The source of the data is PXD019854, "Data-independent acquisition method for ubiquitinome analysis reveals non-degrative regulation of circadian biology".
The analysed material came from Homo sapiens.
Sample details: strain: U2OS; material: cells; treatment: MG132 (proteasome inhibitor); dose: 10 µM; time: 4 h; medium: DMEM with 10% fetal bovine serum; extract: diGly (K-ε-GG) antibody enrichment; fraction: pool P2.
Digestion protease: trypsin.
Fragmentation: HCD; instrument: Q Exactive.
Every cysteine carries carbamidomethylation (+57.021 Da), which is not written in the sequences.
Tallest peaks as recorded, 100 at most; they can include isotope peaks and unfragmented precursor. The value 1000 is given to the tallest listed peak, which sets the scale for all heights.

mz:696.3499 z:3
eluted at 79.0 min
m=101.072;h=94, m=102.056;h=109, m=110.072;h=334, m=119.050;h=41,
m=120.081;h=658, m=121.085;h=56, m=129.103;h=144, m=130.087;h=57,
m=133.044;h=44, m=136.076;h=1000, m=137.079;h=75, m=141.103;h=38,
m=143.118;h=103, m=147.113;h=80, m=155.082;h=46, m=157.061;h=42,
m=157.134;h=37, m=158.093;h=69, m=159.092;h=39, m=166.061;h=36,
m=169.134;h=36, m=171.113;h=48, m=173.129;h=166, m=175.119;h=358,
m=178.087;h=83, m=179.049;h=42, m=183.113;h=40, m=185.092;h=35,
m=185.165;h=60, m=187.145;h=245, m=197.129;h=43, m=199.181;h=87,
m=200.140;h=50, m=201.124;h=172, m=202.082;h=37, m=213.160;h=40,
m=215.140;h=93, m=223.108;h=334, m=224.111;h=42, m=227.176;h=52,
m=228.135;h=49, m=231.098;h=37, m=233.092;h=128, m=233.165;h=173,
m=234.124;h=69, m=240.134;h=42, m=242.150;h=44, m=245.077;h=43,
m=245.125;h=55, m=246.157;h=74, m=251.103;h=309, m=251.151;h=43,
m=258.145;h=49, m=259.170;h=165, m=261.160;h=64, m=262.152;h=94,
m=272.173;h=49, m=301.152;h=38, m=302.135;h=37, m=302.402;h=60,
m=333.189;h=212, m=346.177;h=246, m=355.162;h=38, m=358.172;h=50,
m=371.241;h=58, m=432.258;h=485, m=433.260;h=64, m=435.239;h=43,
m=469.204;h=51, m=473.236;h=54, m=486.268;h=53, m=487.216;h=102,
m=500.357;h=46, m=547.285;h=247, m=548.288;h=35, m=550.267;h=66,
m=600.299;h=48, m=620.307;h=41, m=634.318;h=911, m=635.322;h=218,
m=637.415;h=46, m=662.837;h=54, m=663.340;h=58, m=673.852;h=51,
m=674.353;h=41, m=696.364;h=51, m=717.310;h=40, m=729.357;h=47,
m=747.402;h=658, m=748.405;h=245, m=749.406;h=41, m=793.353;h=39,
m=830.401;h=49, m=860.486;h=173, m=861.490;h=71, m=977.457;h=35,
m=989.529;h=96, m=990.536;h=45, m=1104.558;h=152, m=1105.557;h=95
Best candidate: YSIFTEK(+114.04)DEILSDVASR
Chance of being right: 0.99
Modified residues: a diglycine remnant of ubiquitin on K7; Chemical formula: C91H143N23O33; Calculated monoisotopic mass: 2086.0219 Da; Error: +2.9 ppm; Share of listed intensity explained: 74%; Backbone bonds with an ion: 12 of 16; Species: Homo sapiens
Fragment matches:
Imm-Y: 136.076
y6: 634.318
Imm-F: 120.081
y7: 747.402
y4: 432.258
y1: 175.119
a2: 223.108
b2: 251.103
y5: 547.285
b3-H2O: 346.177
y7 13C: 748.405
y6 13C: 635.322
y3: 333.189
internal-IF-CO: 233.165
y8: 860.486
internal-SI: 201.124
internal-SI-CO: 173.129
y10: 1104.558
b2-H2O: 233.092
Imm-E: 102.056
internal-VA-CO: 143.118
internal-EK(+114.04)D: 487.216
y9: 989.529
y10 13C: 1105.557
y2: 262.152
internal-IL-CO: 199.181
Imm-Y 13C: 137.079
y8 13C: 861.490
y1-NH3: 158.093
internal-IF: 261.160
y4 13C: 433.260
Imm-F 13C: 121.085
y2-NH3: 245.125
internal-TEK(+114.04): 473.236
y9-H2O++: 486.268
internal-IL: 227.176
y11++: 673.852
internal-EK(+114.04)D-H2O: 469.204
internal-K(+114.04)D: 358.172
internal-VAS: 258.145
internal-VA: 171.113
internal-K(+114.04)DEI: 600.299
y9 13C: 990.536
internal-DE: 245.077
internal-VAS-H2O: 240.134
a2 13C: 224.111
y7 13C2: 749.406
y11++ 13C: 674.353
internal-FTEK(+114.04): 620.307
internal-SI-H2O: 183.113
internal-SDV: 302.135
internal-TE: 231.098
y5 13C: 548.288